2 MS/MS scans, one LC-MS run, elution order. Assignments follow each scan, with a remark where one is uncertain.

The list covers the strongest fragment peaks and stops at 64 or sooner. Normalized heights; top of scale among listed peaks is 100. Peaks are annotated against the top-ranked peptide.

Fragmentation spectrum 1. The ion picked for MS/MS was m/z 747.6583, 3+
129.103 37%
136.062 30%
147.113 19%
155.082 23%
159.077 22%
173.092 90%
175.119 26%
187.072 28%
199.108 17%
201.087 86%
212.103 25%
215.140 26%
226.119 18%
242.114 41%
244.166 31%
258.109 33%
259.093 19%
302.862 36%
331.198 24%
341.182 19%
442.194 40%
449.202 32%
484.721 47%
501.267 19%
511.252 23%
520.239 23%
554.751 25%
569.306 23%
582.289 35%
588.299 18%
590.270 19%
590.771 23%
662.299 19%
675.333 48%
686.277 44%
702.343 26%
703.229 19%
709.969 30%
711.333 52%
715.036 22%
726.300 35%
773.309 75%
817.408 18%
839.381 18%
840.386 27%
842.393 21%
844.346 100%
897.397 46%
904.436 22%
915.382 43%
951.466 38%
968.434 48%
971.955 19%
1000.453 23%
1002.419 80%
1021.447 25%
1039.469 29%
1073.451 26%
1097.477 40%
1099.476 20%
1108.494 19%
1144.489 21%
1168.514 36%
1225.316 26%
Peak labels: 147.113: y1 | 244.166: y2 | 331.198: y3 | 686.277: y6 | 773.309: y7 | 844.346: y8 | 915.382: y9 | 1002.419: y10 | 1073.451: y11 | 1144.489: y12 | 201.087: b2 | 442.194: b5 | 711.333: b8 | 968.434: b11 | 1097.477: b12 | 1168.514: b13 | 129.103: y1-H2O | 501.267: y5-H3PO4 | 588.299: y6-H3PO4 | 675.333: y7-H3PO4 | 817.408: y9-H3PO4 | 904.436: y10-H3PO4 | 971.955: y22-H3PO4++ | 173.092: a2 | 155.082: internal PG | 159.077: internal AS | 187.072: internal EG | 199.108: internal PT | 242.114: internal PGS | 258.109: internal AEG | 341.182: internal PTAA | 511.252: internal PGSPTA
Proposed peptide: AEPGSPTAAEGEAASAASSTS[+79.9663]SPK
P(correct): 0.70
Other possibilities: AEPGSPTAAEGEAASAASST[+79.9663]SSPK (0.15); AEPGSPTAAEGEAASAASSTSS[+79.9663]PK (0.10)
Neutral mass: 2239.953 Da

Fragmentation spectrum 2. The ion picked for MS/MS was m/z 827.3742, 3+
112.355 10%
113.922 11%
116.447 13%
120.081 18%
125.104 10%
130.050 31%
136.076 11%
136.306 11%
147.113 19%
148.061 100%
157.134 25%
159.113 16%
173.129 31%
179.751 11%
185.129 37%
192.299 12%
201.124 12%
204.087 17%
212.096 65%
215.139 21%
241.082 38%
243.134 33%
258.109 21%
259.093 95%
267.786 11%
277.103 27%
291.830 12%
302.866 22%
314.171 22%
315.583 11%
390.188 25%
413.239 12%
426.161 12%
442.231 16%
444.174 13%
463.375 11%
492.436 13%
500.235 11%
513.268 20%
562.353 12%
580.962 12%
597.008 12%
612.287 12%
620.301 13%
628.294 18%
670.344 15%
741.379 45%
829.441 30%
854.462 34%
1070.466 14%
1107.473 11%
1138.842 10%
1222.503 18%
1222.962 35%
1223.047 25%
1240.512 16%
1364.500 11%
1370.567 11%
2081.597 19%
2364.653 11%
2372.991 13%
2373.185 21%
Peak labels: 148.061: y1 | 277.103: y2 | 390.188: y3 | 829.441: y7 | 1240.512: y10 | 185.129: b2 | 314.171: b3 | 442.231: b4 | 513.268: b5 | 628.294: b6 | 741.379: b7 | 854.462: b8 | 130.050: y1-H2O | 259.093: y2-H2O | 1107.473: y9-H2O | 1222.503: y10-H2O | 157.134: a2 | 215.139: internal IE-CO | 243.134: internal IE | 258.109: internal EQ | 413.239: internal ADLL | 444.174: internal EQAD | 500.235: internal LQEE
Proposed peptide: AIEQADLLQEEDES[+79.9663]PRSVLEE
P(correct): 0.99
PTMs: phosphorylation on S14
Cleavages seen: 12 of 20
Neutral mass: 2479.101 Da
Termini: one end was not made by the enzyme
Residues the ladder does not order: A1-I2, Q9-E11, D12-S14, P15-V18

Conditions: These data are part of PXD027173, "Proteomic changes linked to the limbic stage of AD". Sample organism: Homo sapiens. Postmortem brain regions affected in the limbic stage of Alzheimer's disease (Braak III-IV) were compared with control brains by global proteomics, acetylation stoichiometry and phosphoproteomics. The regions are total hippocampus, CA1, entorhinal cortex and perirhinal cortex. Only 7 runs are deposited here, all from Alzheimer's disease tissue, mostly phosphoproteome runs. Conditions of this sample: material: brain tissue, entorhinal cortex; clinical group: Alzheimer's disease (Braak stage III-IV); extract: Fe(III)-IMAC phosphopeptide enrichment. The protease here was trypsin. The instrument was Q Exactive HF, and the fragmentation method was HCD.